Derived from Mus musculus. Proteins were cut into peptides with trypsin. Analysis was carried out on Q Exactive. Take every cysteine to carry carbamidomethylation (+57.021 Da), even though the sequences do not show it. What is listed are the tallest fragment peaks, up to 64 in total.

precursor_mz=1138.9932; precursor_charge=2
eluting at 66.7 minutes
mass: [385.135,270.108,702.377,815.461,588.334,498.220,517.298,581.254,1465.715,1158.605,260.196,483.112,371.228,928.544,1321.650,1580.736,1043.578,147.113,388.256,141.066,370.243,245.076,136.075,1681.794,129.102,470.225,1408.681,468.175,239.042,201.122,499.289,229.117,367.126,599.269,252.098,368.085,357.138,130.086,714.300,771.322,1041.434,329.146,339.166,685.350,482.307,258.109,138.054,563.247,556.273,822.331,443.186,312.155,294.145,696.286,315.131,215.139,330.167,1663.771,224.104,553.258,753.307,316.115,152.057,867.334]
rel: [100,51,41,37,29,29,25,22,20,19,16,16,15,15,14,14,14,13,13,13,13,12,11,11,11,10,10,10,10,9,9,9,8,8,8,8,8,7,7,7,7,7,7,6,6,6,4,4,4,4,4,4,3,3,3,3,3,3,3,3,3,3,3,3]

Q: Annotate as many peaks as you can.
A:
129.10 y(1)-H2O
130.09 y(1)-NH3
136.08 imm. Y
141.07 b(2)-H3PO4
147.11 y(1)
201.12 internal-DL-CO
215.14 internal-LT
229.12 internal-DL
239.04 b(2)
245.08 internal-ED
258.11 internal-EQ
260.20 y(2)
270.11 b(3)-H3PO4
312.16 internal-DLT-H2O
315.13 internal-NAE
316.12 internal-AED
329.15 internal-AEQ
330.17 internal-DLT
368.09 b(3)
370.24 y(3)-H2O
371.23 y(3)-NH3
385.14 b(4)-H3PO4
388.26 y(3)
443.19 internal-NAEQ
483.11 b(4)
498.22 b(5)-H3PO4
499.29 y(4)-H2O
517.30 y(4)
588.33 y(5)
599.27 b(6)-H3PO4
685.35 y(6)-NH3
702.38 y(6)
714.30 b(7)-H3PO4
771.32 b(8)-H3PO4
815.46 y(7)
928.54 y(8)
1043.58 y(9)
1158.61 y(10)
1321.65 y(11)
1408.68 y(12)
1465.72 y(13)
1580.74 y(14)
1663.77 y(15)-H2O
1681.79 y(15)

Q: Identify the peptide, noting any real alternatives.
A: S[+79.9663]AEDLTDGSYDDILNAEQLK (very strong, 99%)

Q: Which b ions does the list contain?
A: b2, b3 and b4.

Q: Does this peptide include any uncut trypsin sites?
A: There are none.

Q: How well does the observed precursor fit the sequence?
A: That is an error of -0.7 ppm, since the calculated m/z is 1138.9939.

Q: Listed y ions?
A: y1, y2, y3, y4, y5, y6, y7, y8, y9, y10, y11, y12, y13, y14 and y15.